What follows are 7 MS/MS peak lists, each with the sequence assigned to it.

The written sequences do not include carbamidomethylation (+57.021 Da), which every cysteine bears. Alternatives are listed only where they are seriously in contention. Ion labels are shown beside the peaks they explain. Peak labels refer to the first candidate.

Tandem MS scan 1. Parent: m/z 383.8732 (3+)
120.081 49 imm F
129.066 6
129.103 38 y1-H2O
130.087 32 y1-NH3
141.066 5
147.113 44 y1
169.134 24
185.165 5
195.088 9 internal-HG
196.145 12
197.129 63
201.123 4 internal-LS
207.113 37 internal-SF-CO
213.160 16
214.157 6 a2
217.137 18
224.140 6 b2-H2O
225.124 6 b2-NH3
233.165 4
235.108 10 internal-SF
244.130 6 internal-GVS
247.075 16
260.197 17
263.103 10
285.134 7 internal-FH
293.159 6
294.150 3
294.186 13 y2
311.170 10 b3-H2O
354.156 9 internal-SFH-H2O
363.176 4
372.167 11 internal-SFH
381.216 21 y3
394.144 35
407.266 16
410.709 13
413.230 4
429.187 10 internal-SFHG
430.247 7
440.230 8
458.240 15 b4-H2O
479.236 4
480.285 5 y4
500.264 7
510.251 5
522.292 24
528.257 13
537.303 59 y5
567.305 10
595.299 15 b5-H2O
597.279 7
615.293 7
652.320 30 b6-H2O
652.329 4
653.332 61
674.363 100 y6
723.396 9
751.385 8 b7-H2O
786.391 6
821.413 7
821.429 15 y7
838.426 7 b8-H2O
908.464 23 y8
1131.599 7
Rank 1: QLSFHGVSFK [confident]

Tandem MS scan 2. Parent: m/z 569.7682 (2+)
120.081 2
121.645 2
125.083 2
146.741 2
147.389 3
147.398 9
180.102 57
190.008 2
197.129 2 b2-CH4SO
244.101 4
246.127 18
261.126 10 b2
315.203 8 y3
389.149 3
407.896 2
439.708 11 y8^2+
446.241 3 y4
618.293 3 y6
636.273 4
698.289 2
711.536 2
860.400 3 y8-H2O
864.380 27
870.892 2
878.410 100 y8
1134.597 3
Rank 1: LM(ox)PYGDMPAK [probable]

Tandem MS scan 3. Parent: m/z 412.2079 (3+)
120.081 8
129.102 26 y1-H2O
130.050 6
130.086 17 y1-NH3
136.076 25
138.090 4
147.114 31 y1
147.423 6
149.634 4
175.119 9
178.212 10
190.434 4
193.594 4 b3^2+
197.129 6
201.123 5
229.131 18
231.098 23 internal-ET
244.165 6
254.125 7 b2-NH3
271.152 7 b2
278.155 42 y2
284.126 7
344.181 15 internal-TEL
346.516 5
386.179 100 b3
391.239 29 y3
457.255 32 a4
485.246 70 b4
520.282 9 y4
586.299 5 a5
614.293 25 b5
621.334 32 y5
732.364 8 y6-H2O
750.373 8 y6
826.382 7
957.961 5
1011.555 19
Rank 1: NRDVETELMK [confident]

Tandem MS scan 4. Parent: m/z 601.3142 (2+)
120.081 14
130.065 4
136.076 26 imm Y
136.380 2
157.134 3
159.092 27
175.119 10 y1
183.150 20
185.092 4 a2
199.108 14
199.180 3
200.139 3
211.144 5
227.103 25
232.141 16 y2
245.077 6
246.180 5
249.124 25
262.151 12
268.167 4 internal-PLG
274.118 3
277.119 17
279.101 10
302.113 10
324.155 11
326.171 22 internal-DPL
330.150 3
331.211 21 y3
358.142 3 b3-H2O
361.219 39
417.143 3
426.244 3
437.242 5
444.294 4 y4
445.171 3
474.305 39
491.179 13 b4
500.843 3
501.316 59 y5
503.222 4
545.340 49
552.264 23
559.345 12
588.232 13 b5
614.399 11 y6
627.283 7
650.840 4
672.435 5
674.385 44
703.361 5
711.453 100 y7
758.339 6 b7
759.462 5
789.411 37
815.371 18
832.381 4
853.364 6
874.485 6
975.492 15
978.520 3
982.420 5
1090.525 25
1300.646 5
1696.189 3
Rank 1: (pyro)-QTYDPLGLVGR [confident]

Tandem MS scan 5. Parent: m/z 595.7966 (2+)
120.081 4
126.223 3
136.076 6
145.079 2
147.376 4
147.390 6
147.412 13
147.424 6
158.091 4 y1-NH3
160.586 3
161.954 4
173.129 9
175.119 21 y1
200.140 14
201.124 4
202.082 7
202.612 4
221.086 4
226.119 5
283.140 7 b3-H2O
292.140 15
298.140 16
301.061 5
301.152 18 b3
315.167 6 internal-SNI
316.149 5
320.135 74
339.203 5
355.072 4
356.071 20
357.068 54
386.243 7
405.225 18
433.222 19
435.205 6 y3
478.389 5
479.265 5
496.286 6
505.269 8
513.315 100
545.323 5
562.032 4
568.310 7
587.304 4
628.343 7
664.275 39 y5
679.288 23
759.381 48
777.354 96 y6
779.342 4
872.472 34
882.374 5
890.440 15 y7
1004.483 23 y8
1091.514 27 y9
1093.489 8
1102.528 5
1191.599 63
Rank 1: VSNIINDMER [confident]

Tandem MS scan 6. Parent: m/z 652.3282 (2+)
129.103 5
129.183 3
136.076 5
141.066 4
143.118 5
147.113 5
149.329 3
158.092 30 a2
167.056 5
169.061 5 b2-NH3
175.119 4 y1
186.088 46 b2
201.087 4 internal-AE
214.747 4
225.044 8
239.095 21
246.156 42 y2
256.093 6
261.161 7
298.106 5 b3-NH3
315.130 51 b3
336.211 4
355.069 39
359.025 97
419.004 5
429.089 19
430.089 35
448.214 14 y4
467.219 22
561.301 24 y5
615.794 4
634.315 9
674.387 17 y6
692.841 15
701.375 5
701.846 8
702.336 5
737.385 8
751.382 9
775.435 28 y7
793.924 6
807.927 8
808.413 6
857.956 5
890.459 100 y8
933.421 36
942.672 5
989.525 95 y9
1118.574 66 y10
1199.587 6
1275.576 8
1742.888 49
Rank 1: NAEVDTLLSDAR [confident]

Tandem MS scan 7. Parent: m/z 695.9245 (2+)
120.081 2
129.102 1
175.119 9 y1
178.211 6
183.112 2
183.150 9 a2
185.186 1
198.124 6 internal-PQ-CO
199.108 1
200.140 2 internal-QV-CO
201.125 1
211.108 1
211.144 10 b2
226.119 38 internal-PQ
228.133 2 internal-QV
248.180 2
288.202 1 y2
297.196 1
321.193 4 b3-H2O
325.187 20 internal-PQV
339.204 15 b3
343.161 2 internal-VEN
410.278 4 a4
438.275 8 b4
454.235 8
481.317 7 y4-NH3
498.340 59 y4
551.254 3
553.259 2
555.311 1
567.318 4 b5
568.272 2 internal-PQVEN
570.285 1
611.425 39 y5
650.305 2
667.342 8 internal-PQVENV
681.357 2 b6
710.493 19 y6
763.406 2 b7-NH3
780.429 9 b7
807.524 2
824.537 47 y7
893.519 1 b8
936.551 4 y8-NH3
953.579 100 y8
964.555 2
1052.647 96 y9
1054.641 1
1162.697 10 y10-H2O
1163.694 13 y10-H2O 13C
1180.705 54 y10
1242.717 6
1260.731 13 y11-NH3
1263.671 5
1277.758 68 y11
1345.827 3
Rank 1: LPQVENVIPLLR [confident]

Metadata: Species in the dataset: Spodoptera frugiperda and Trichoplusia ni. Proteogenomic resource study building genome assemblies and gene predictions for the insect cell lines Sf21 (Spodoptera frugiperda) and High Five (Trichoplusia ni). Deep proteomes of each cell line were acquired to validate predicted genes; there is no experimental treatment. Enzyme used for proteolysis: trypsin. These are deconvoluted peaks, so an ion of higher charge, the precursor included, can appear at its 1+ m/z.